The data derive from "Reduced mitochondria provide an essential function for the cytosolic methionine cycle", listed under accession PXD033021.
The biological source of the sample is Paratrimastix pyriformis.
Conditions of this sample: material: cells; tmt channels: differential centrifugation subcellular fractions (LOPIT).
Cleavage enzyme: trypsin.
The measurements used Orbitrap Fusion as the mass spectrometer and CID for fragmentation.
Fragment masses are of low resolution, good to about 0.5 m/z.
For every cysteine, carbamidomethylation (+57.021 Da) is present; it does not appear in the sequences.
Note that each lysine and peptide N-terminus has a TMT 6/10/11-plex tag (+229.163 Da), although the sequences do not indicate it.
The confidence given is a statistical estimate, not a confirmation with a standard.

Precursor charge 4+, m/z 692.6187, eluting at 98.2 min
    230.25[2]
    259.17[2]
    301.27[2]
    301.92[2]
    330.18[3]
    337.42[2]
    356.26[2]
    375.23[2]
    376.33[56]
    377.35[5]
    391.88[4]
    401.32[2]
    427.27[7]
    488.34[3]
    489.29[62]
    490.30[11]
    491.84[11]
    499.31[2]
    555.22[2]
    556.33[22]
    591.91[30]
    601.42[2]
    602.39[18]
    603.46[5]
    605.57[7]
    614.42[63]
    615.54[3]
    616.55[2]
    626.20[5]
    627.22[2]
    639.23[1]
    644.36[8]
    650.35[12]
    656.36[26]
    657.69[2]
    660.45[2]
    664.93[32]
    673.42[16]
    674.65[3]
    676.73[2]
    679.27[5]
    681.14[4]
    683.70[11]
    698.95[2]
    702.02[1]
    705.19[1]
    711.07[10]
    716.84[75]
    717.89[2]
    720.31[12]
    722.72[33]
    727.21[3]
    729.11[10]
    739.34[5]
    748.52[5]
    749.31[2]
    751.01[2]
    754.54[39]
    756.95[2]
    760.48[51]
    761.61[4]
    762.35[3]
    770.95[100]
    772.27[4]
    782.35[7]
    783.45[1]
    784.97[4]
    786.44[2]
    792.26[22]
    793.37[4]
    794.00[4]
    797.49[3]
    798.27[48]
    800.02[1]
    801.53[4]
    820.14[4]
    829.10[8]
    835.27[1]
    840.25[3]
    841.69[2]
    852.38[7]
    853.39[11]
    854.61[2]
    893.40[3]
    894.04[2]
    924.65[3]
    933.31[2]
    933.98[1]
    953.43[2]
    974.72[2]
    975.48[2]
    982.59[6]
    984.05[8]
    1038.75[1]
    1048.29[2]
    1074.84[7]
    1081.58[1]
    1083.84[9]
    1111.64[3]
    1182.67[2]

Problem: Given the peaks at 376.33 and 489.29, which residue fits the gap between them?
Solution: The interval measures 112.96 and matches leucine or isoleucine (L/I), residue mass 113.08.

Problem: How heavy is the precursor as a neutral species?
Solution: That works out to 2766.446 Da: (m/z − 1.00728) × 4.

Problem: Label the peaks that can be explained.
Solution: 376.33 (y1 +K); 489.29 (y2 +L); 602.39 (y3 +L); 673.42 (y4 +A); 801.53 (y5 +Q); 664.93 (y10++); 729.11 (y11++ +Q); 829.10 (y13++ +AE); 893.40 (y14++ +E); 301.27 (b1 +A); 782.35 (b6); 853.39 (b7 +A); 982.59 (b8 +E); 491.84 (b8++); 556.33 (b9++ +E); 1182.67 (b10 +A); 591.91 (b10++); 770.95 (b13++ +EQT); 1083.84 (b19++); 614.42 (b4 or y9++); 656.36 (b11++ or y4-NH3); 377.35 (y1 M+1); 490.30 (y2 M+1); 603.46 (y3 M+1)

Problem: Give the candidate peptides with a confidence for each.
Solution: APTDPAAEEAEQTPNNTQALLK, confident, 99%